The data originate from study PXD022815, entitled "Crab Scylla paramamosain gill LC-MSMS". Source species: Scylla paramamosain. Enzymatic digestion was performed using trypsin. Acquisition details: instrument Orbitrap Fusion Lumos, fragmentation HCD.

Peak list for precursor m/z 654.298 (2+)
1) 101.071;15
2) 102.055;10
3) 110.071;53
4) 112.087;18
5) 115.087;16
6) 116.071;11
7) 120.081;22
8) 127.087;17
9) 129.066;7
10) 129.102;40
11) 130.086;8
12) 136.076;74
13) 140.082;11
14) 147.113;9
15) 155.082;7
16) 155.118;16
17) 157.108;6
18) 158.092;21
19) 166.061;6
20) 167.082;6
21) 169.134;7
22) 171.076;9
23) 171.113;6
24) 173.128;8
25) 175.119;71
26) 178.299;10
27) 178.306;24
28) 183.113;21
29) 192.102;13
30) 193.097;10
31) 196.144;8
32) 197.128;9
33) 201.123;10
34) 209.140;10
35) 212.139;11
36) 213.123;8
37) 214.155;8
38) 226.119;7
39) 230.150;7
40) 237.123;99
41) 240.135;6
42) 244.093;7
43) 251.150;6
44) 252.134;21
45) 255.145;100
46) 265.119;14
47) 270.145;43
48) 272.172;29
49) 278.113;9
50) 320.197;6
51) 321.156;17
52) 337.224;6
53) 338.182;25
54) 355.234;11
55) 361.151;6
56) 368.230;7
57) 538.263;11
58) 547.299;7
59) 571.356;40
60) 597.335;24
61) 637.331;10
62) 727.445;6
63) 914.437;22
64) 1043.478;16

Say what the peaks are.
175.119 (y1 +R) | 338.182 (y2 +Y) | 538.263 (y4 +AE) | 637.331 (y5 +V) | 914.437 (y8 +GGY) | 1043.478 (y9 +E) | 265.119 (b2 +TY) | 157.108 (y1-18) | 158.092 (y1-17) | 321.156 (y2-17) | 237.123 (a2) | 244.093 (internal EGG) | 278.113 (internal GGY) | 102.055 (immonium E) | 112.087 (immonium R-17) | 136.076 (immonium Y)

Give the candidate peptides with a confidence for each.
TYEGGYVAEYR
How sure: secure, 99%